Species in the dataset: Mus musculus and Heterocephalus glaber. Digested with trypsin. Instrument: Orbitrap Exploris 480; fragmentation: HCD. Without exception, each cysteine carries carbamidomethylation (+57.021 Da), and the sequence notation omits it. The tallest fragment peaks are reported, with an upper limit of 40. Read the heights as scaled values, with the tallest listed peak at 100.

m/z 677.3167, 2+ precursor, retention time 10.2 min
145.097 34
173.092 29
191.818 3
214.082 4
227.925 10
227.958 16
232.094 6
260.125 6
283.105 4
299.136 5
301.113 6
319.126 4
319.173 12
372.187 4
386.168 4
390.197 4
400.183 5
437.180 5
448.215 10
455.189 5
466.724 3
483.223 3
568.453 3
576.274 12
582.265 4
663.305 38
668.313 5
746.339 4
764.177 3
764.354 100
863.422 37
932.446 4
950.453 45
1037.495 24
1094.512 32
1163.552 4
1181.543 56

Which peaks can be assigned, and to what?
* 319.17 = y3+
* 448.22 = y4+
* 576.27 = y5+
* 663.31 = y6+
* 764.35 = y7+
* 863.42 = y8+
* 950.45 = y9+
* 1037.50 = y10+
* 1094.51 = y11+
* 1181.54 = y12+
* 173.09 = b2+
* 260.13 = b3+
* 746.34 = y7-H2O+
* 932.45 = y9-H2O+
* 466.72 = y9-H2O++
* 582.27 = y12-H2O++
* 299.14 = b4-H2O+
* 386.17 = b5-H2O+
* 145.10 = a2+
* 668.31 = precursor-H2O++
* 214.08 = internal SGS-H2O
* 232.09 = internal SGS
* 319.13 = internal SGSS

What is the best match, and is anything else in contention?
TASGSSVTSQEGSR (confident)